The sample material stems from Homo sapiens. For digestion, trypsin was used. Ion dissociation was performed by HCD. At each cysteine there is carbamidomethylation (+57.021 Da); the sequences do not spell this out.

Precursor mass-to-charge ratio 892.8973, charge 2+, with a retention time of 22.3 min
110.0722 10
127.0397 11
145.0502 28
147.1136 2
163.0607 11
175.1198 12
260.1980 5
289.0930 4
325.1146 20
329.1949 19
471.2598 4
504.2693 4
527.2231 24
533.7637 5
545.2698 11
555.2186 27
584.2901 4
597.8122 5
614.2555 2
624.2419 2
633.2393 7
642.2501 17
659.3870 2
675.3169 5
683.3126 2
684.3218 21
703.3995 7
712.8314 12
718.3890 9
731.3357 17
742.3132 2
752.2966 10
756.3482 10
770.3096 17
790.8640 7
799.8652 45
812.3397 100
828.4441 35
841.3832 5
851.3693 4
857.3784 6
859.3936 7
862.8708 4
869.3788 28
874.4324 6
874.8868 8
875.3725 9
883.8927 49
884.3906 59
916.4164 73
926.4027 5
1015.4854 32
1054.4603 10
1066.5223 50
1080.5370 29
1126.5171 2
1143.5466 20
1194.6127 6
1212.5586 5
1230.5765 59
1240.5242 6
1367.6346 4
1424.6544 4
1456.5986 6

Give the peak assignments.
* 175.1198 = y1+
* 329.1949 = y3+
* 545.2698 = y5+
* 731.3357 = y7+
* 859.3936 = y8+
* 916.4164 = y9+
* 1015.4854 = y10+
* 1143.5466 = y11+
* 1230.5765 = y12+
* 1367.6346 = y13+
* 684.3218 = y13++
* 1424.6544 = y14+
* 712.8314 = y14++
* 756.3482 = y15++
* 799.8652 = y16++
* 857.3784 = y17++
* 555.2186 = b6+
* 642.2501 = b7+
* 770.3096 = b8+
* 869.3788 = b9+
* 926.4027 = b10+
* 1054.4603 = b11+
* 1240.5242 = b13+
* 1456.5986 = b15+
* 841.3832 = y8-H2O+
* 1126.5171 = y11-NH3+
* 1212.5586 = y12-H2O+
* 675.3169 = y13-H2O++
* 790.8640 = y16-H2O++
* 624.2419 = b7-H2O+
* 752.2966 = b8-H2O+
* 851.3693 = b9-H2O+
* 527.2231 = a6+
* 614.2555 = a7+
* 742.3132 = a8+
* 883.8927 = p-H2O++
* 884.3906 = p-NH3++
* 110.0722 = immonium H

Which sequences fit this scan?
1) ADSSGHSQVGQGQ[Deamidated]SEGPR, 0.99

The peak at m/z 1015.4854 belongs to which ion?
Ion y10+ is the peak at m/z 1015.4854: the last 10 residues (VGQGQSEGPR), charge 1+.

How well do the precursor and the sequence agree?
Taking 892.8933 as the calculated m/z, the error equals +4.4 ppm.